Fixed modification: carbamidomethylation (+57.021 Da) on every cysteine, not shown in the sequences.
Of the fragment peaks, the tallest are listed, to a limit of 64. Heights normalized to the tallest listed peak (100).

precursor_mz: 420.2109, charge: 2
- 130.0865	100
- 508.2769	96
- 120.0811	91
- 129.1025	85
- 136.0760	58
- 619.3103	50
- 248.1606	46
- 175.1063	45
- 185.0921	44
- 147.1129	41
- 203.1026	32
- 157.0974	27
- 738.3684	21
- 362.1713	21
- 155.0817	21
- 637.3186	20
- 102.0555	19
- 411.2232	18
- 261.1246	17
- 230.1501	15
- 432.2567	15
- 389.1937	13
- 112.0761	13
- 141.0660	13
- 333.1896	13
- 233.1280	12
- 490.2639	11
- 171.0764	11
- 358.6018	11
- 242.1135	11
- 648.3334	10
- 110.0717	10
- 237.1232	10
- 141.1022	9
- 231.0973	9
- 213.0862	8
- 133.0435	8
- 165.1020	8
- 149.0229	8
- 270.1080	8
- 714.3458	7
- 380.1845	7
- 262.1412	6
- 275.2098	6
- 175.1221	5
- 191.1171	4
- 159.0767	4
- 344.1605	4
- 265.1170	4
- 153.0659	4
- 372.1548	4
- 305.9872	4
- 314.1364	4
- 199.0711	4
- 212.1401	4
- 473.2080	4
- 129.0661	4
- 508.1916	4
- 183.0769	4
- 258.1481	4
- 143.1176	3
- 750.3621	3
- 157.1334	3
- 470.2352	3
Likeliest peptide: TTEPYTK
P(correct): 99%
Modified residues: none
Elemental formula: C37H58N8O14
Share of listed intensity explained: 67%
Cleavages seen: 6 of 6
From protein: Electron transfer flavoprotein subunit alpha (etfA3, Q18AQ5)
Residues: 73-79
Taxon: Clostridioides difficile
Cleavage: one end was not made by the enzyme
Order not shown by the fragments: none
Annotated peaks: immonium E = 102.0555 | y1-H2O = 129.1025 | y1-NH3 = 130.0865 | immonium Y = 136.0760 | y1 = 147.1129 | a2 = 175.1063 | b2-H2O = 185.0921 | b2 = 203.1026 | internal TE-H2O = 213.0862 | y2-H2O = 230.1501 | internal TE = 231.0973 | internal PY-CO = 233.1280 | internal YT-CO = 237.1232 | y2 = 248.1606 | internal PY = 261.1246 | internal YT = 265.1170 | b3-H2O = 314.1364 | internal PYT-H2O = 344.1605 | internal PYT = 362.1713 | y3 = 411.2232 | y4-H2O = 490.2639 | y4 = 508.2769 | y5-H2O = 619.3103 | y5 = 637.3186 | y6 = 738.3684

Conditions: This one is from Clostridioides difficile 630. Conditions of this sample: strain: 630; material: spores; extract: total spore proteins, urea 8 M. Enzymatic digestion was performed using trypsin. Note that the data were acquired on Q Exactive HF with HCD fragmentation.